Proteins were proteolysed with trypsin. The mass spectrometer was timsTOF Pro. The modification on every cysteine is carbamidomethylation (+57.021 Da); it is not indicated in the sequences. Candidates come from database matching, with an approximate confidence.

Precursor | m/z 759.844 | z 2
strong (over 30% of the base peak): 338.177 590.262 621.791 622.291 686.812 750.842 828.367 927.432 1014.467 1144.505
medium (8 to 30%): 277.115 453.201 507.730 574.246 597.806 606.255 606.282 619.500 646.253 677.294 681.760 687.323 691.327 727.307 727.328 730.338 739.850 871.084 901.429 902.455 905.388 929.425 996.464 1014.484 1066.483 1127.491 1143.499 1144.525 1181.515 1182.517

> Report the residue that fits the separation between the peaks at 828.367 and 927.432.
The observed gap, 99.065, agrees with the residue mass of valine (V), 99.068.

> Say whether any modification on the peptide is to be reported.
No modification to report.

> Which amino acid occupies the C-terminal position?
Arginine, written R.

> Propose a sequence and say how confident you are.
FEVESVTHHDYR, probability 99%

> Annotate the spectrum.
277.115 (b2), 338.177 (y2), 453.201 (y3), 507.730 (y8 2+), 574.246 (b5-H2O), 590.262 (y4), 621.791 (y10 2+), 691.327 (b6), 727.328 (y5), 750.842 (p-H2O 2+), 828.367 (y6), 901.429 (a8), 927.432 (y7), 929.425 (b8), 996.464 (y8-H2O), 1014.467 (y8), 1066.483 (b9), 1143.499 (y9), 1144.505 (y9 iso1), 1181.515 (b10), 1182.517 (b10 iso1)

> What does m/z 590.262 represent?
The peak at m/z 590.262 is the ion y4, which here means the last 4 residues (HDYR), charge 1+.